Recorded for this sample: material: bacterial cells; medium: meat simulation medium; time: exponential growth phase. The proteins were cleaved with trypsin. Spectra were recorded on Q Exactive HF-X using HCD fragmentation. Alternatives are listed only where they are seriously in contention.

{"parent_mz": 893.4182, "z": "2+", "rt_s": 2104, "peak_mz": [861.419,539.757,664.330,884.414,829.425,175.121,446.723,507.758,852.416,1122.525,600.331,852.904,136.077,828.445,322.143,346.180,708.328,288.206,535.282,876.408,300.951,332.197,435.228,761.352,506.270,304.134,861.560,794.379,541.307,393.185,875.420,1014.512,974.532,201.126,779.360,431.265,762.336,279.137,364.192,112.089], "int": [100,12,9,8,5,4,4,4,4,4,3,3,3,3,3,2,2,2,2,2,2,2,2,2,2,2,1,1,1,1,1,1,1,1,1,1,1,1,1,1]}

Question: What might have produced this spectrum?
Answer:
1. ISYAASDADLDEGM(+15.99)RR 99%

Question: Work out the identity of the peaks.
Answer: 112.089 is imm. R-17; 136.077 is imm. Y; 175.121 is y1; 201.126 is b2; 304.134 is SYA-18 internal; 322.143 is SYA internal; 346.180 is b3-18; 364.192 is b3; 393.185 is SYAA internal; 435.228 is b4; 506.270 is b5; 507.758 is y9-64^2; 535.282 is y4; 539.757 is y9^2; 600.331 is y5-64; 664.330 is y5; 708.328 is b7; 761.352 is b8-18; 762.336 is y6-17; 779.360 is b8; 828.445 is y7-64; 861.419 is precursor-64^2; 875.420 is y7-17; 884.414 is precursor-18^2; 1014.512 is y9-64; 1122.525 is b11

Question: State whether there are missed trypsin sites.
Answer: Yes, 1: after R15.

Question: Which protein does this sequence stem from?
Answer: Aminotransferase (KII88_00870, A0AB35FWW1, Leuconostoc gelidum), residues 366 to 381 (shared; other genes: 2).